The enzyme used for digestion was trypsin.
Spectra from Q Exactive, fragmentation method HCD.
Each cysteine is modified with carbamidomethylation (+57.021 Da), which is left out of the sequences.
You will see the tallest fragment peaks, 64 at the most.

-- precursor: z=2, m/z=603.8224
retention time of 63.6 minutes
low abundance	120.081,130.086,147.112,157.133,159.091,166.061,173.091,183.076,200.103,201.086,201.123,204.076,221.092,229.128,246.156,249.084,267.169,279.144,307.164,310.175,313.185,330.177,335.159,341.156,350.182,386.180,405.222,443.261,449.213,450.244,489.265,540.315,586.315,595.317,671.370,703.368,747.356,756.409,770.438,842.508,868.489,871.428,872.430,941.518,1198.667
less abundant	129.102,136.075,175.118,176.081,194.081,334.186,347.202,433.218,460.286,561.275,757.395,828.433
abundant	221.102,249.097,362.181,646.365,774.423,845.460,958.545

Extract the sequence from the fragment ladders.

With m/z 603.8224 and charge 2+, the precursor has a neutral mass of 1205.630 Da.

y ladder, starting at 19.018 for water plus a proton, read from the C-terminus:
y1 175.118: +156.100 = R
y2 246.156: +71.038 = A
y3 347.202: +101.046 = T
y4 460.286: +113.084 = L/I
y5 646.365: +186.079 = W
y6 774.423: +128.058 = Q
y7 845.460: +71.037 = A
y8 958.545: +113.085 = L/I
What remains between the final y ion and the whole peptide (MH+)? 248.09 = a gap consistent with M(+15.99) + T

The b series goes from the N-terminus, and its starting value is a proton (1.007):
b2 249.097: +248.090 = a gap consistent with M(+15.99) + T
b3 362.181: +113.084 = L/I
b4 433.218: +71.037 = A
b5 561.275: +128.057 = Q
b6 747.356: +186.081 = W

Together the steps give <248.090>LAQWLTAR, with each open stretch written as its mass. L = Leu or Ile.

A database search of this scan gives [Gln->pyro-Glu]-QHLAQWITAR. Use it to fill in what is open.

Gap 248.090 -> [Gln->pyro-Glu]-QH (248.091)
Its calculated mass is 1205.631 Da, and the precursor gives 1205.630.

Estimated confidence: 99%
Fragment matches: 159.091 imm. W, 173.091 int(TA), 175.118 y1, 200.103 int(AQ), 221.102 a2, 229.128 y2-NH3, 246.156 y2, 249.097 b2, 313.185 int(LAQ), 330.177 y3-NH3, 334.186 a3, 347.202 y3, 362.181 b3, 386.180 int(AQW), 405.222 a4, 433.218 b4, 443.261 y4-NH3, 450.244 int(HLAQ), 460.286 y4, 561.275 b5, 646.365 y5, 747.356 b6, 756.409 y6-H2O, 757.395 y6-NH3, 774.423 y6, 828.433 y7-NH3, 845.460 y7, 941.518 y8-NH3, 958.545 y8